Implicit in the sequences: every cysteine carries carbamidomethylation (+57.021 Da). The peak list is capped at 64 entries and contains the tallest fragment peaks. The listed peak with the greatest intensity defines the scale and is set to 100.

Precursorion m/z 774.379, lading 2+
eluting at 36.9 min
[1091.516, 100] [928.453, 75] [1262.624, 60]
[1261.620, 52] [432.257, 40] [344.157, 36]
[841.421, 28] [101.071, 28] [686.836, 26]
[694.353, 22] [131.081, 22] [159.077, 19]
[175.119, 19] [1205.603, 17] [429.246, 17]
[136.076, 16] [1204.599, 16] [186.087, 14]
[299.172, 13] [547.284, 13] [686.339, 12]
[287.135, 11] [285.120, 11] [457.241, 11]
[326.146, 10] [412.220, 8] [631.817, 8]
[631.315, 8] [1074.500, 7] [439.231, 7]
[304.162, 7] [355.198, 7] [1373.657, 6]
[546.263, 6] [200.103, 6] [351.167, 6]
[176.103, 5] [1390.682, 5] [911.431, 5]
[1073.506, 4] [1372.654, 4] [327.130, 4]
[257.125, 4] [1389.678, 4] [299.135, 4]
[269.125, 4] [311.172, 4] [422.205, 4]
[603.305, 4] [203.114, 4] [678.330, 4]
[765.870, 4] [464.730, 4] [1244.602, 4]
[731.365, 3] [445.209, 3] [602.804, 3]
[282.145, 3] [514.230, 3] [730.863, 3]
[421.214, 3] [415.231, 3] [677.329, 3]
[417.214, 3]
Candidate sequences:
1. SAQGLYSFFDKER - 99%
Matched intensity: 92%; Backbone bonds with an ion: 12 of 12; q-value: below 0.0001; Order not fixed by the main ion series: none
Peak identities: 101.07 imm Q; 131.08 a2; 136.08 imm Y; 159.08 b2; 175.12 y1; 186.09 internal-QG; 200.10 internal-AQ; 257.13 internal-AQG; 269.13 b3-H2O; 287.14 b3; 299.17 internal-QGL; 304.16 y2; 326.15 b4-H2O; 327.13 b4-NH3; 344.16 b4; 415.23 y3-NH3; 421.21 y6^2; 429.25 a5; 432.26 y3; 439.23 b5-H2O; 457.24 b5; 464.73 y7^2; 546.26 y8^2; 547.28 y4; 602.80 y9^2; 603.31 y9^2 M+1; 631.32 y10^2; 631.82 y10^2 M+1; 677.33 y5-NH3; 686.34 y11-H2O^2; 686.84 y11-NH3^2; 694.35 y5; 730.86 y12^2; 731.37 y12^2 M+1; 765.87 precursor-NH3^2; 841.42 y6; 911.43 y7-NH3; 928.45 y7; 1073.51 y8-H2O; 1074.50 y8-NH3; 1091.52 y8; 1204.60 y9; 1205.60 y9 M+1; 1244.60 b11; 1261.62 y10; 1262.62 y10 M+1; 1372.65 y11-NH3; 1373.66 y11-NH3 M+1; 1389.68 y11; 1390.68 y11 M+1

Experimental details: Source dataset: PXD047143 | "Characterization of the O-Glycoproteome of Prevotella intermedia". The sample is from Prevotella intermedia ATCC 25611 = DSM 20706. Conditions of this sample: strain: ATCC 25611. The digestion used trypsin. Spectra from Orbitrap Fusion Lumos.